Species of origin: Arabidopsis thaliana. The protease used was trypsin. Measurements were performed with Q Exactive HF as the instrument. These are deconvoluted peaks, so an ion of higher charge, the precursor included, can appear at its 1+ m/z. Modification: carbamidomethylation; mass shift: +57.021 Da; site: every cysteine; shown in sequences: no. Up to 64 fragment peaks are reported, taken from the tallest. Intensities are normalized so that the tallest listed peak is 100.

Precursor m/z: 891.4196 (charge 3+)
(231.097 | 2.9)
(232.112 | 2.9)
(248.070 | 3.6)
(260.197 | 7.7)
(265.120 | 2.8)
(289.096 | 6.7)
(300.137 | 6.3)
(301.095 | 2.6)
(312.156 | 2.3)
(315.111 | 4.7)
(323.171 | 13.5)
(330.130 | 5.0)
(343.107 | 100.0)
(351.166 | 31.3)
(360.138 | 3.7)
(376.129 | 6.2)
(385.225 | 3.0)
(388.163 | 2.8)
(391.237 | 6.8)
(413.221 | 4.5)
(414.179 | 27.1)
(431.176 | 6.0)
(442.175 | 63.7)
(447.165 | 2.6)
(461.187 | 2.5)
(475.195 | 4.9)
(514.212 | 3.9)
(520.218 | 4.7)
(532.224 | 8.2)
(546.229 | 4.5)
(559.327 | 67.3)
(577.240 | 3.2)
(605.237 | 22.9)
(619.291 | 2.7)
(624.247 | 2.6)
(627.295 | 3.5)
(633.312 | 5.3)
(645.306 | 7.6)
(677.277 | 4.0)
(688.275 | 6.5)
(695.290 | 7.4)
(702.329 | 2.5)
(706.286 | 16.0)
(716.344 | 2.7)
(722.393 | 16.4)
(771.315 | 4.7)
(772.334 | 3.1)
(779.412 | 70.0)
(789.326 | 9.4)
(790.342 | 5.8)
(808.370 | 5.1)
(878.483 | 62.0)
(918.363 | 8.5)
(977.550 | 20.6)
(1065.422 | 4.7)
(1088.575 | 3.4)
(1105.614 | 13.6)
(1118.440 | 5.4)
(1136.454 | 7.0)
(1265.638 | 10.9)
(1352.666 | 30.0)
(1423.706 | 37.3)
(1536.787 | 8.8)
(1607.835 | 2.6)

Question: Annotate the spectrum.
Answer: y2 +IK = 260.197 | y3 +M = 391.237 | y5 +PA = 559.327 | y6 +Y = 722.393 | y7 +G = 779.412 | y8 +V = 878.483 | y9 +V = 977.550 | y10 +Q = 1105.614 | y11 +C = 1265.638 | y12 +S = 1352.666 | y13 +A = 1423.706 | y14 +I = 1536.787 | y15 +A = 1607.835 | b3 +[Gln->pyro-Glu]-QAC = 343.107 | b4 +V = 442.175 | b5 +Y = 605.237 | b6 +T = 706.286 | b9 +TEE = 1065.422 | b10 +A = 1136.454 | y10-NH3 = 1088.575 | b6-H2O = 688.275 | b7-H2O = 789.326 | b8-H2O = 918.363 | b10-H2O = 1118.440 | a3 = 315.111 | a4 = 414.179 | a5 = 577.240 | internal-TE = 231.097 | internal-SC = 248.070 | internal-YT = 265.120 | internal-CQ = 289.096 | internal-PAM = 300.137 | internal-EEA = 330.130 | internal-TEE = 360.138 | internal-SCQ = 376.129 | internal-CQV = 388.163 | internal-PAMI = 413.221 | internal-TEEA = 431.176 | internal-ASCQ = 447.165 | internal-TTEE = 461.187 | internal-SCQV = 475.195

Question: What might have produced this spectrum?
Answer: [Gln->pyro-Glu]-QACVYTTEEAIASCQVVGYPAMIK (confidence 99%)

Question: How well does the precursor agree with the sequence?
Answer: Since the calculated m/z is 891.4183, the error works out to +1.4 ppm.